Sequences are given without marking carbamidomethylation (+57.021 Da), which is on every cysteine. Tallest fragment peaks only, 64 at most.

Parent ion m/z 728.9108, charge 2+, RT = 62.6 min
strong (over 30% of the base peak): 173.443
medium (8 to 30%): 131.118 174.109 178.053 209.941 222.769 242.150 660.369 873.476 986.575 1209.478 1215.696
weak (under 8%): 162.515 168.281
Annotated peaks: 660.369 y6, 873.476 y8, 986.575 y9, 242.150 b2
Ranking:
  LQTQINVAQSQVK [very likely, 90%]
Chemical formula: C62H109N19O21; Theoretical neutral mass: 1455.8045 Da; Mass error: +1.7 ppm; Taxon: Mus musculus; Precursor neutral mass: 1455.807 Da

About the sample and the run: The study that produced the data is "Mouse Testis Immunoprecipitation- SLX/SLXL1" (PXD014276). Taxonomy: Mus musculus. Testis lysate IP with SLX/SLXL1 antibody on protein A Dynabeads, on-bead trypsin digestion, C18 desalting, nano LC (C18 50 cm, 180 min gradient), Orbitrap Fusion, data-dependent CID. The sample: material: testis lysate; treatment: SLX/SLXL1 antibody immunoprecipitation. Protein cleavage by trypsin. Which fragmentation method? HCD.